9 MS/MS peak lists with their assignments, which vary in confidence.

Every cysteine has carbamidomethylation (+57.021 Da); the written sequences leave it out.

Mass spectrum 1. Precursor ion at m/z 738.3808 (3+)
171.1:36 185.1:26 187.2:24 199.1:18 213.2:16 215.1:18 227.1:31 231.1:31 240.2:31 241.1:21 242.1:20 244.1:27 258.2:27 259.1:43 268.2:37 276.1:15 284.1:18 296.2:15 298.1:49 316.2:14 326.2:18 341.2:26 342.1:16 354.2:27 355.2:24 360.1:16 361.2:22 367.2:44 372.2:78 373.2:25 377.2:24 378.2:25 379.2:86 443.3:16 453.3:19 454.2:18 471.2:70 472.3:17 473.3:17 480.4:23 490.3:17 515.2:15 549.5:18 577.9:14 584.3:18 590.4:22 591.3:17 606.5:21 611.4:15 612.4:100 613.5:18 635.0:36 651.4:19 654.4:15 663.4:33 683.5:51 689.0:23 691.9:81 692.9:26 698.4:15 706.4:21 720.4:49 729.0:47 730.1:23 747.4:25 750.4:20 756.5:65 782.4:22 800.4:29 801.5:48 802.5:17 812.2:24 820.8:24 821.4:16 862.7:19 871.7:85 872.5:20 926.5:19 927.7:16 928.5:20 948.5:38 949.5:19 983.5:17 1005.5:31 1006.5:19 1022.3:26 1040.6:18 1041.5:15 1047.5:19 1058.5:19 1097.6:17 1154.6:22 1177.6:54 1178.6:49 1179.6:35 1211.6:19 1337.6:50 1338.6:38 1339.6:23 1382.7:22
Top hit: VASTLTEEGGGGGGGGGSVAPK(+8)PPR(+10)
Certainty: firm
Could also be: none
Backbone bonds with an ion: 20 of 24; Measured neutral mass: 2212.121 Da; Order not fixed by the main ion series: V1-A2, T4-L5, G17-S18
Fragment ions: 185.1: y1, 379.2: y3, 515.2: y4, 612.4: y5, 683.5: y6, 782.4: y7, 926.5: y9, 983.5: y10, 1040.6: y11, 1097.6: y12, 549.5: y12 2+, 1154.6: y13, 577.9: y13 2+, 1211.6: y14, 606.5: y14 2+, 635.0: y15 2+, 663.4: y16 2+, 1382.7: y17, 691.9: y17 2+, 756.5: y18 2+, 820.8: y19 2+, 871.7: y20 2+, 1022.3: y23 2+, 171.1: b2, 258.2: b3, 801.5: b20 2+, 240.2: b3-H2O, 341.2: b4-H2O, 613.5: y5 isotope, 1041.5: y11 isotope

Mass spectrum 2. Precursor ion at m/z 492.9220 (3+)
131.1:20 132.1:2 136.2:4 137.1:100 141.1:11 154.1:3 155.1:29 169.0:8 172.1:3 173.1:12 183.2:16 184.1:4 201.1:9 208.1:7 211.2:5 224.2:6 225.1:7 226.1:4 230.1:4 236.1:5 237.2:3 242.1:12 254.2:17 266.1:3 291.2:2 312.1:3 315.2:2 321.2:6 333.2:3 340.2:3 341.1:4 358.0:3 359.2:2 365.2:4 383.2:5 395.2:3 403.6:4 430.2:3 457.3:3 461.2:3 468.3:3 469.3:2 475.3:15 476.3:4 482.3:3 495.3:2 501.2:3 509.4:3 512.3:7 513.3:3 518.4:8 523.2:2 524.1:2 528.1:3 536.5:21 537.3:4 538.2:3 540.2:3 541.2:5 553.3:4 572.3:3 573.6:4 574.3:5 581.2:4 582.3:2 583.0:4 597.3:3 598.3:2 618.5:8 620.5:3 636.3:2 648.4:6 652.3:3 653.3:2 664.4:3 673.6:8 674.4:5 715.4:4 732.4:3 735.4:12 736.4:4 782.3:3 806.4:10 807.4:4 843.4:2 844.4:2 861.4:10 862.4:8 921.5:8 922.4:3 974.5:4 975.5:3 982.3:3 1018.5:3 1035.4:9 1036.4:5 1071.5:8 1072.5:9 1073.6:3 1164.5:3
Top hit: LQAENDASK(+8)EEVK(+8)
Certainty: firm
Could also be: none
Backbone bonds with an ion: 11 of 12; Measured neutral mass: 1475.744 Da; Order not fixed by the main ion series: L1-Q2
Fragment ions: 155.1: y1, 254.2: y2, 383.2: y3, 512.3: y4, 648.4: y5, 735.4: y6, 806.4: y7, 921.5: y8, 461.2: y8 2+, 1035.4: y9, 518.4: y9 2+, 1164.5: y10, 618.5: y11 2+, 242.1: b2, 137.1: y1-H2O, 236.1: y2-H2O, 365.2: y3-H2O, 495.3: y4-NH3, 224.2: b2-H2O, 225.1: b2-NH3, 513.3: y4 isotope, 736.4: y6 isotope, 807.4: y7 isotope, 922.4: y8 isotope, 1036.4: y9 isotope

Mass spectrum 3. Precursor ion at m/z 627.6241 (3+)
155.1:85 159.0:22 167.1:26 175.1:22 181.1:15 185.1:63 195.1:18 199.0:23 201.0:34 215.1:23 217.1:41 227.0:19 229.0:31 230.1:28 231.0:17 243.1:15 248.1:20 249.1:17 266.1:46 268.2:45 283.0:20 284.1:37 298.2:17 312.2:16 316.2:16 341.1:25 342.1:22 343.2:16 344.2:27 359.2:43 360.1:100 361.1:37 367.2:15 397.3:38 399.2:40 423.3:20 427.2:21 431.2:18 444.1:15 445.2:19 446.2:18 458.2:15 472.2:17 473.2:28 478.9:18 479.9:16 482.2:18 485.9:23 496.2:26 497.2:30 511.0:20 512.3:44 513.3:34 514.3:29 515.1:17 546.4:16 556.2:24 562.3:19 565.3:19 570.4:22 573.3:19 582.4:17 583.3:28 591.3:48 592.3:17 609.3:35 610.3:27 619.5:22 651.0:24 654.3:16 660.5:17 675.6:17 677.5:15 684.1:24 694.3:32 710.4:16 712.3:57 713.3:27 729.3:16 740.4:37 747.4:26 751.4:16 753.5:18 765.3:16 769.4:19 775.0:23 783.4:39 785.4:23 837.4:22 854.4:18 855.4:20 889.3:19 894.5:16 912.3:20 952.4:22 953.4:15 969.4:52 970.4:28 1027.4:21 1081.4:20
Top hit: K(+8)ETESEAEDNLDDLEK(+8)
Certainty: firm
Could also be: none
Backbone bonds with an ion: 13 of 15; Measured neutral mass: 1879.850 Da; Order not fixed by the main ion series: K1-E2, L11-D12
Fragment ions: 155.1: y1, 284.1: y2, 397.3: y3, 512.3: y4, 740.4: y6, 854.4: y7, 969.4: y8, 266.1: b2, 367.2: b3, 496.2: b4, 583.3: b5, 712.3: b6, 783.4: b7, 912.3: b8, 1027.4: b9, 837.4: y7-NH3, 565.3: b5-H2O, 694.3: b6-H2O, 765.3: b7-H2O, 713.3: b6 isotope, 970.4: y8 isotope

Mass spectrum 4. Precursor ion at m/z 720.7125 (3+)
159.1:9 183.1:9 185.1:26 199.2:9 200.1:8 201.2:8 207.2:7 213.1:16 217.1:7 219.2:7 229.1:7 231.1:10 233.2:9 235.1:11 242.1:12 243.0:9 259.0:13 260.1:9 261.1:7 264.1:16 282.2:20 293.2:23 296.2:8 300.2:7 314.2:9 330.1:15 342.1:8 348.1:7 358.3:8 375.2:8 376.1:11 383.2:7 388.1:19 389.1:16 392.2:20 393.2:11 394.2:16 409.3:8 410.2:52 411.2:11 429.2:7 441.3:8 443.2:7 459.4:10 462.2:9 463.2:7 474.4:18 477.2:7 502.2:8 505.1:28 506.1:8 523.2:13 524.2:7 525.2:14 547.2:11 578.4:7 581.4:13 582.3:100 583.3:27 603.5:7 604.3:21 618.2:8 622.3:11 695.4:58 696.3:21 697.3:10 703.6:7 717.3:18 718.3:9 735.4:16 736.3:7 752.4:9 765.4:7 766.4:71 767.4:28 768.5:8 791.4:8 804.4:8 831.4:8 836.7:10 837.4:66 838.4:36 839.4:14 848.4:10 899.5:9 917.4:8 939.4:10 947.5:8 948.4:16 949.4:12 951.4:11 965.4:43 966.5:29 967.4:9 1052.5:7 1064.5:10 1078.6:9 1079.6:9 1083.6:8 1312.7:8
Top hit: ETYEVLLSFIQAALGDQPR(+10)
Certainty: firm
Could also be: none
Backbone bonds with an ion: 16 of 18; Measured neutral mass: 2159.116 Da; Order not fixed by the main ion series: E1-T2, S8-F9
Fragment ions: 185.1: y1, 282.2: y2, 410.2: y3, 525.2: y4, 582.3: y5, 695.4: y6, 348.1: y6 2+, 766.4: y7, 837.4: y8, 965.4: y9, 1078.6: y10, 1312.7: y12, 231.1: b2, 394.2: b3, 523.2: b4, 622.3: b5, 735.4: b6, 848.4: b7, 264.1: y2-H2O, 392.2: y3-H2O, 947.5: y9-H2O, 948.4: y9-NH3, 213.1: b2-H2O, 376.1: b3-H2O, 717.3: b6-H2O, 917.4: b8-H2O, 1064.5: b9-H2O, 604.3: b5-H2O or y11-H2O 2+, 411.2: y3 isotope, 583.3: y5 isotope, 696.3: y6 isotope, 718.3: b6-H2O isotope, 736.3: b6 isotope, 767.4: y7 isotope, 838.4: y8 isotope, 949.4: y9-NH3 isotope, 966.5: y9 isotope

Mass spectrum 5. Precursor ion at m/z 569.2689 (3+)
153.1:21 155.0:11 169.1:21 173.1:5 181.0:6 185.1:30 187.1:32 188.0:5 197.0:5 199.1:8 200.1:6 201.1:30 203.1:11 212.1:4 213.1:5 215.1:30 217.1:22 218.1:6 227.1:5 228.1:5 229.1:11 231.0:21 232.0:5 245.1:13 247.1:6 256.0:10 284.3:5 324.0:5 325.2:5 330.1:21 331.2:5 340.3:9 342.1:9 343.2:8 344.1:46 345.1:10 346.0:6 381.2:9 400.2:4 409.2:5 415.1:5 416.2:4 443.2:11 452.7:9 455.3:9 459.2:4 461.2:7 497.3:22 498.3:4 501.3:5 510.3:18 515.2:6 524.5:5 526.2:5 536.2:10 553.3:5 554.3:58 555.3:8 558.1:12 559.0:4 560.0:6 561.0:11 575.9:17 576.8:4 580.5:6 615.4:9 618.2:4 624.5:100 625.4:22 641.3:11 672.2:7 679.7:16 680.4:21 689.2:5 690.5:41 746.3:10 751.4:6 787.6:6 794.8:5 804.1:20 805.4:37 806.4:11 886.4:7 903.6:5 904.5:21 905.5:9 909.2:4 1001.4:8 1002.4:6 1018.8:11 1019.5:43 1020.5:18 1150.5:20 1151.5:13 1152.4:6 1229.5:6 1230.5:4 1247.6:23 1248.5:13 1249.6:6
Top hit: VDDEPMDVDK(+8)GPGSTK(+8)
Certainty: firm
Could also be: none
Backbone bonds with an ion: 14 of 15; Measured neutral mass: 1704.785 Da; Order not fixed by the main ion series: G13-S14
Fragment ions: 155.0: y1, 256.0: y2, 400.2: y4, 497.3: y5, 554.3: y6, 690.5: y7, 805.4: y8, 904.5: y9, 452.7: y9 2+, 1019.5: y10, 510.3: y10 2+, 1150.5: y11, 575.9: y11 2+, 1247.6: y12, 624.5: y12 2+, 746.3: y14 2+, 804.1: y15 2+, 215.1: b2, 330.1: b3, 459.2: b4, 344.1: b6 2+, 325.2: y3-H2O, 886.4: y9-H2O, 615.4: y12-H2O 2+, 197.0: b2-H2O, 187.1: a2, 536.2: y6-H2O or y15 3+, 498.3: y5 isotope, 555.3: y6 isotope, 806.4: y8 isotope, 905.5: y9 isotope, 1020.5: y10 isotope, 1151.5: y11 isotope, 1248.5: y12 isotope

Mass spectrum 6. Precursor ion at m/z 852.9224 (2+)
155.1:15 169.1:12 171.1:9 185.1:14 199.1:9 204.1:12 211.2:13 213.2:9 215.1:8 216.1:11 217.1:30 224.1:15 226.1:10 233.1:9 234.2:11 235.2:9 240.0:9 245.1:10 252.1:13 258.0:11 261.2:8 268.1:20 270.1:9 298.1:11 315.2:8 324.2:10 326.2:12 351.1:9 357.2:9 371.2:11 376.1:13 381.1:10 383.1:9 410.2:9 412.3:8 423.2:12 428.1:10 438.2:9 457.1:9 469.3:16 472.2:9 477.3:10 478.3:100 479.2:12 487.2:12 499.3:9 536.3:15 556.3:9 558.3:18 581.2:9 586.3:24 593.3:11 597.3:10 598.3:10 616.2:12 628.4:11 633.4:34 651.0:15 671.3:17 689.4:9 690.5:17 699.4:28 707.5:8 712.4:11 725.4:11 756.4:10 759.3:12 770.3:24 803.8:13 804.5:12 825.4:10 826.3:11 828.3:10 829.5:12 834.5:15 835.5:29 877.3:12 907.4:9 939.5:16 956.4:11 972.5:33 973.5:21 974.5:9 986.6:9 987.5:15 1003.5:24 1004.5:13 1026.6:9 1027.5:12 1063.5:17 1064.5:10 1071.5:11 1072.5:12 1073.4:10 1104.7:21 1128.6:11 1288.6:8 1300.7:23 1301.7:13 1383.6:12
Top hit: no confident match
Measured neutral mass: 1703.830 Da

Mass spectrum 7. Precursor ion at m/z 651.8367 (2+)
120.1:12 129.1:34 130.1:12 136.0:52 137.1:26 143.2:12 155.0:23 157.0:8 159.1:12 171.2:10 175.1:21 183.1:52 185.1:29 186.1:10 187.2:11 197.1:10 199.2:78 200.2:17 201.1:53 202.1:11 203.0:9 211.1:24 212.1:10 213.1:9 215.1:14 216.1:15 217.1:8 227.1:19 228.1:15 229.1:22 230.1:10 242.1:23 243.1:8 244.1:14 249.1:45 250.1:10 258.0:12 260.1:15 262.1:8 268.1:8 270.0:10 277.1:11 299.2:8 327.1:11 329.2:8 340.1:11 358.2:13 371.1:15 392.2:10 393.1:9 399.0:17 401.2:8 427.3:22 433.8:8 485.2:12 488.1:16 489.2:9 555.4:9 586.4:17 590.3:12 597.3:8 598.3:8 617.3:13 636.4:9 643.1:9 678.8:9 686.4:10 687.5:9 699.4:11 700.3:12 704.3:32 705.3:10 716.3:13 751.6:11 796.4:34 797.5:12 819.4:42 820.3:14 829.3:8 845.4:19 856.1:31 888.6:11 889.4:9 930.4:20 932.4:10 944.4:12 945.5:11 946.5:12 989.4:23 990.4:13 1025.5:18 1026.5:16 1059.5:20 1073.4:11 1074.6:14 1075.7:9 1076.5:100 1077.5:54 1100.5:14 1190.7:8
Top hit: LISGIDNYGQGR(+10)
Certainty: firm
Could also be: none
Backbone bonds with an ion: 9 of 11; Measured neutral mass: 1301.659 Da; Order not fixed by the main ion series: G9-Q10
Fragment ions: 185.1: y1, 242.1: y2, 427.3: y4, 590.3: y5, 704.3: y6, 819.4: y7, 932.4: y8, 989.4: y9, 1076.5: y10, 227.1: b2, 371.1: b4, 1100.5: b11-H2O, 199.2: a2, 136.0: Y immonium, 705.3: y6 isotope, 820.3: y7 isotope, 990.4: y9 isotope, 1077.5: y10 isotope

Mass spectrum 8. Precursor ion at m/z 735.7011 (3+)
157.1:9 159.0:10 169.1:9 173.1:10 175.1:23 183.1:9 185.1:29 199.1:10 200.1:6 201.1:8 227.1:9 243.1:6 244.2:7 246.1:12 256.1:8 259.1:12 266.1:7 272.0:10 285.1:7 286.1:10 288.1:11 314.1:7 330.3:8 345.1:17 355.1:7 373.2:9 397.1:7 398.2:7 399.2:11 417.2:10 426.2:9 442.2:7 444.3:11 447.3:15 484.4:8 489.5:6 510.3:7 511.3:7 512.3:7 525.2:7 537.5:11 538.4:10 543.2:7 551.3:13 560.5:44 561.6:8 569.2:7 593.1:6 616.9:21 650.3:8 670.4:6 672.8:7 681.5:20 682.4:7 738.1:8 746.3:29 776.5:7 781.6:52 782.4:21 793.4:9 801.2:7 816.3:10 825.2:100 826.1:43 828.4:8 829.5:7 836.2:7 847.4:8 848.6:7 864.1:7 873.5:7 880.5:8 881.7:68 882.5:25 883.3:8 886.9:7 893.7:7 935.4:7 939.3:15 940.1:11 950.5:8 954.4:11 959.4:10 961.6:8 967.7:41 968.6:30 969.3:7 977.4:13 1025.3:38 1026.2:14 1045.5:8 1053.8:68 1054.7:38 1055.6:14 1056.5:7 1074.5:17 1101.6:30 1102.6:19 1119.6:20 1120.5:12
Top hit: VGDGDLSAEEIPENEVSLR(+10)R(+10)
Certainty: firm
Could also be: none
Backbone bonds with an ion: 15 of 19; Measured neutral mass: 2204.081 Da; Order not fixed by the main ion series: P12-E13, N14-E15, S17-R19
Fragment ions: 185.1: y1, 551.3: y4, 650.3: y5, 893.7: y7, 1119.6: y9, 560.5: y9 2+, 616.9: y10 2+, 681.5: y11 2+, 746.3: y12 2+, 781.6: y13 2+, 825.2: y14 2+, 881.7: y15 2+, 939.3: y16 2+, 967.7: y17 2+, 1025.3: y18 2+, 1053.8: y19 2+, 157.1: b2, 272.0: b3, 444.3: b5, 1101.6: y9-H2O, 426.2: b5-H2O, 244.2: a3, 447.3: y3-NH3 or y7 2+, 1102.6: y9-H2O isotope, 1120.5: y9 isotope

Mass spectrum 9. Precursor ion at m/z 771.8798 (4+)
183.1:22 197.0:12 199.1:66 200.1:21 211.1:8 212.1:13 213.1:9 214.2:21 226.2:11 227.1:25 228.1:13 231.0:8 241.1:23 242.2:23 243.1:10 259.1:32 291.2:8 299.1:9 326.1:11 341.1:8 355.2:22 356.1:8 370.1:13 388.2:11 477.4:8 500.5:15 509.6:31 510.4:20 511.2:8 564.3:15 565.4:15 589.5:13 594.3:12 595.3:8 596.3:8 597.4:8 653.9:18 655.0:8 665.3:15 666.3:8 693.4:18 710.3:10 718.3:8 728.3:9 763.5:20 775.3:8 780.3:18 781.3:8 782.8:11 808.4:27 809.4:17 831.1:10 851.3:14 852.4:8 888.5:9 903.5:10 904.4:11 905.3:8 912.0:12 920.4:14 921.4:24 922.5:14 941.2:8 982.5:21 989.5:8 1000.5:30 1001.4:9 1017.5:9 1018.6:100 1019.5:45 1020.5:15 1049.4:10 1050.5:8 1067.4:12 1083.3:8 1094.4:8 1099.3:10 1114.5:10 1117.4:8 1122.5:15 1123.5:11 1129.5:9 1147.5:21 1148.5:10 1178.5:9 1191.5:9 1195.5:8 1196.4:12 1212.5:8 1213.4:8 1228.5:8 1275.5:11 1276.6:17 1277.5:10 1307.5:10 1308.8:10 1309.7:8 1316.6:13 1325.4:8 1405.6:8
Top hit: LLQIIDR(+10)DGEEEEEEEEPLDESSVK(+8)K(+8)
Certainty: firm
Could also be: none
Backbone bonds with an ion: 13 of 25; Measured neutral mass: 3083.490 Da; Order not fixed by the main ion series: I4-D6, R7-E14, S23-V24
Fragment ions: 291.2: y2, 477.4: y4, 564.3: y5, 693.4: y6, 808.4: y7, 921.4: y8, 1018.6: y9, 509.6: y9 2+, 1147.5: y10, 1276.6: y11, 1405.6: y12, 1195.5: y20 2+, 227.1: b2, 355.2: b3, 903.5: y8-H2O, 1129.5: y10-H2O, 199.1: a2, 356.1: b3 isotope, 809.4: y7 isotope, 922.5: y8 isotope, 1019.5: y9 isotope, 1148.5: y10 isotope, 1277.5: y11 isotope

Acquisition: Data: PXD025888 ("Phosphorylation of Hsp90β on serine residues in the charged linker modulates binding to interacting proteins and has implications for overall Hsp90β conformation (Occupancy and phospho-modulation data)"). Material from Homo sapiens was analysed. Data acquired on Orbitrap Fusion. Fragment m/z values are accurate only to about 0.5.